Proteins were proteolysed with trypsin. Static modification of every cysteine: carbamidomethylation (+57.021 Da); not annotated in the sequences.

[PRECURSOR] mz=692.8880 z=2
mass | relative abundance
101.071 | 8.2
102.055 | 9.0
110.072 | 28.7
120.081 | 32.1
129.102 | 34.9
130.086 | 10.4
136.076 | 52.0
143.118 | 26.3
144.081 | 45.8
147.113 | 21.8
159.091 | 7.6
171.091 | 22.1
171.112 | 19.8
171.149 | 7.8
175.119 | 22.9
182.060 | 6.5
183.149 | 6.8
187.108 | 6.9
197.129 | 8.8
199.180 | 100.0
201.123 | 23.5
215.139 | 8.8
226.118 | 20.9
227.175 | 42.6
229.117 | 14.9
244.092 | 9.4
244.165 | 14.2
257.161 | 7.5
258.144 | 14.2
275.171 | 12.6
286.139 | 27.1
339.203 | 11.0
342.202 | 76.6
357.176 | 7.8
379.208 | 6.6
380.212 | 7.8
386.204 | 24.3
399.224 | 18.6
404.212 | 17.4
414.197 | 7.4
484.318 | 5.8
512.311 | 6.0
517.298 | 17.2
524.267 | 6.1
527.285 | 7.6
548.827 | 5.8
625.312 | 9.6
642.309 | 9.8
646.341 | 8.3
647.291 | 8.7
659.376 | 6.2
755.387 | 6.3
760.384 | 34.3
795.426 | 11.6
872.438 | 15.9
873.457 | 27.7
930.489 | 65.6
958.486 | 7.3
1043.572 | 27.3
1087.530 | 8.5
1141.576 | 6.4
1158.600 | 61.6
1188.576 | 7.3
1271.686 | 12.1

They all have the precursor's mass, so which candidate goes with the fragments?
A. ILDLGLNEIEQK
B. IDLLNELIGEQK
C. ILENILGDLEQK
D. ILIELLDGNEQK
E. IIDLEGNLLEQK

Selected: A, ILDLGLNEIEQK. Matches among the b and y ions: 13 for A, 8 for B, 7 for C, 6 for D and 11 for E.

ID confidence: 99%
Peak assignments:
- Q immonium, 101.071
- E immonium, 102.055
- y1-H2O, 129.102
- y1-NH3, 130.086
- LG-CO internal, 143.118
- y1, 147.113
- LG internal, 171.112
- a2, 199.180
- LD-CO internal, 201.123
- b2, 227.175
- LD internal, 229.117
- NE internal, 244.092
- y2-H2O, 257.161
- y2-NH3, 258.144
- y2, 275.171
- DLG internal, 286.139
- b3, 342.202
- LNE internal, 357.176
- y3-H2O, 386.204
- LDLG internal, 399.224
- y3, 404.212
- GLNE internal, 414.197
- b5, 512.311
- y4, 517.298
- y5, 646.341
- y6, 760.384
- y8, 930.489
- y9, 1043.572
- y10-NH3, 1141.576
- y10, 1158.600
- y11, 1271.686